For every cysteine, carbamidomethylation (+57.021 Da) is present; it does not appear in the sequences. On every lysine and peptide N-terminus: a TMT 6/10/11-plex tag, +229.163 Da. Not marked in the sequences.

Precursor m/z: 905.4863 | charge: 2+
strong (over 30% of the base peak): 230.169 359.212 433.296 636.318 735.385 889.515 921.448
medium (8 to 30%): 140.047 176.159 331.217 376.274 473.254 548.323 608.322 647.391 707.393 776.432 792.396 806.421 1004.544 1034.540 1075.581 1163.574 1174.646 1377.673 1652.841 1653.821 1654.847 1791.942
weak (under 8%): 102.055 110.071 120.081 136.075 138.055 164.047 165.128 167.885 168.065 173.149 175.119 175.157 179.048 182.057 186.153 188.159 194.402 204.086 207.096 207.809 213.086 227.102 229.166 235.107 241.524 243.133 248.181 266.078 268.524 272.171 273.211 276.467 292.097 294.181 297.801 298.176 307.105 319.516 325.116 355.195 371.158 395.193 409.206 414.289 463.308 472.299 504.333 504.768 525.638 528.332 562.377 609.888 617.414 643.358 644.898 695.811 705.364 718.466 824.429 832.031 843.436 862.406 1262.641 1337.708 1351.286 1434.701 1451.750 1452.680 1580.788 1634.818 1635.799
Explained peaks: 376.274 [y1], 433.296 [y2], 548.323 [y3], 647.391 [y4], 776.432 [y5], 889.515 [y6], 1004.544 [y7], 1075.581 [y8], 1174.646 [y9], 1337.708 [y10], 1451.750 [y11], 359.212 [b1], 473.254 [b2], 636.318 [b3], 735.385 [b4], 806.421 [b5], 921.448 [b6], 1034.540 [b7], 1163.574 [b8], 1262.641 [b9], 1377.673 [b10], 1434.701 [b11], 331.217 [a1], 608.322 [a3], 707.393 [a4], 243.133 [int. IE], 102.055 [immonium E], 136.075 [immonium Y], 230.169 [cleaved tag]
Rank 1: ENYVADIEVDGK - very strong, 99%
Elemental formula: C74[13C]8H130N16[15N]2O27
Monoisotopic mass: 1808.9562 Da
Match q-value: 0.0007
Protein: Uncharacterized protein (NEMVEDRAFT_v1g243859, A7S9Y5)
Measured neutral mass: 1808.958 Da
Termini: one end was not made by the enzyme

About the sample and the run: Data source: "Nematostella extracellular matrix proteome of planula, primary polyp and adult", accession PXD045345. Sample: Nematostella vectensis. The proteins underwent trypsin digestion. Acquisition was done on Q Exactive.